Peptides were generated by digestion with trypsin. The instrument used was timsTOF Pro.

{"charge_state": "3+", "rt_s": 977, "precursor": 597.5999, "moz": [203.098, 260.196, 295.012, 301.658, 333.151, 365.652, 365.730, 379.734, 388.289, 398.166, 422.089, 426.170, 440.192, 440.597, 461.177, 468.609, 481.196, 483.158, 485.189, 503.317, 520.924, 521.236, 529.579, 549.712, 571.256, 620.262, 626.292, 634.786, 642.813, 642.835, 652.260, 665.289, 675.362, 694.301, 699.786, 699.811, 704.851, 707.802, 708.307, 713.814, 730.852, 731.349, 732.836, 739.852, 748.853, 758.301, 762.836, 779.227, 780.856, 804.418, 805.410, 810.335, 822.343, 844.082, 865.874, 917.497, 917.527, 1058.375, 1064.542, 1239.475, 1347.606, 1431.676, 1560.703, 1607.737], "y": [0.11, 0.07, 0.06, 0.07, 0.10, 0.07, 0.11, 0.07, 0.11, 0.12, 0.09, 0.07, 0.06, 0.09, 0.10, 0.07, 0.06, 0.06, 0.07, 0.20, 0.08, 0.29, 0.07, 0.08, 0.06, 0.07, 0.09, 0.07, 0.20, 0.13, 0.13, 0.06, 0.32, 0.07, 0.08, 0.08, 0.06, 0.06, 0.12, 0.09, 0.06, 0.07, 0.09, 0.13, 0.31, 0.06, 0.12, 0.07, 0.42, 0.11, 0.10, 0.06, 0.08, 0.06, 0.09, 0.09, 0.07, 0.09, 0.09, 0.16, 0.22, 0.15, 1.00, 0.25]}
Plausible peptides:
#1 TEPDHM(ox)M(ox)LEGDDKLK (99%)
Theoretical neutral mass: 1789.7863 Da | Share of listed intensity explained: 36% | Precursor neutral mass: 1789.778 Da | Order not shown by the fragments: T1-E2, P3-M6, G10-D11, L14-K15
Explained peaks:
260.196	y2
388.289	y3
485.189	b8-H2O²⁺
503.317	y4
549.712	b9-H2O²⁺
675.362	y6
748.853	y13-CH4SO²⁺
780.856	y13²⁺
804.418	y7
917.497	y8
1064.542	y9
1560.703	y13